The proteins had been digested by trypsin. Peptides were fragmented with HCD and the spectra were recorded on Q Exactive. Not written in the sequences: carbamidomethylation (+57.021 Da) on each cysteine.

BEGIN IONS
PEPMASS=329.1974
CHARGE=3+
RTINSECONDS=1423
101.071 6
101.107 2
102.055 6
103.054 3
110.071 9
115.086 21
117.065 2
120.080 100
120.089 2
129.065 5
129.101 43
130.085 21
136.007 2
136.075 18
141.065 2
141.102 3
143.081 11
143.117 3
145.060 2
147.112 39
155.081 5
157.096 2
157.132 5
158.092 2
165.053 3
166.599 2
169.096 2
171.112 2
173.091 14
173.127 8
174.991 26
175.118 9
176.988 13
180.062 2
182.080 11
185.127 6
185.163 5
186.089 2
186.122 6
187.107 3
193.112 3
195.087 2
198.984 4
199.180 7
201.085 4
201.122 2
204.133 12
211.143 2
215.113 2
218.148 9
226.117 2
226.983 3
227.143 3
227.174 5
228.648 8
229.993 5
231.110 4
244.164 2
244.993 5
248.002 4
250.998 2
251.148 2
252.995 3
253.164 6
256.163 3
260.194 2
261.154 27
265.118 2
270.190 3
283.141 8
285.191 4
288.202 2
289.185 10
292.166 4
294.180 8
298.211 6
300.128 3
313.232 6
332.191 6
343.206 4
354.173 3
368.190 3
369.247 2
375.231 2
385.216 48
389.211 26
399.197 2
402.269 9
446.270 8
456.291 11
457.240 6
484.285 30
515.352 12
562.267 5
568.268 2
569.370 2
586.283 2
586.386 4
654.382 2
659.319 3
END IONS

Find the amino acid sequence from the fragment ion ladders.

The precursor ion (m/z 329.1974, charge 3+) has a neutral mass of 984.570 Da.

y series, read from the C-terminus, beginning at water plus a proton (19.018):
y1 147.112: +128.094 = K
y2 204.133: +57.021 = G
y3 261.154: +57.021 = G
y4 332.191: +71.037 = A
y5 389.211: +57.020 = G
Beyond the last y ion, up to the whole peptide (MH+): 596.37 = a gap, not read here

b series, N-terminal residue first, counted from a proton (1.007):
b2 270.190: +269.183 = tentatively L/I + R, order unknown
b3 385.216: +115.026 = D
b4 484.285: +99.069 = V

Given the precursor mass, the b ion at 484.285 and the y ion at 389.211 break bonds that are 113.09 apart: L/I

From these steps alone: [gap 269.183]DVLGAGGK. Any L could be I.

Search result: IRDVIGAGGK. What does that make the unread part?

269.183: IR, 269.185 by calculation
The whole peptide comes to 984.572 Da, against 984.570 measured.

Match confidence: near certain, 99%
Explained peaks:
| m/z | ion |
|---|---|
| 385.216 | b3 |
| 129.101 | y1-H2O |
| 147.112 | y1 |
| 484.285 | b4 |
| 261.154 | y3 |
| 389.211 | y5 |
| 130.085 | y1-NH3 |
| 204.133 | y2 |
| 456.291 | a4 |
| 186.122 | y2-H2O |
| 253.164 | b2-NH3 |
| 332.191 | y4 |
| 193.112 | b3^2 |
| 270.190 | b2 |
| 187.107 | y2-NH3 |
| 368.190 | b3-NH3 |
| 166.599 | y4^2 |
| 101.107 | immonium K |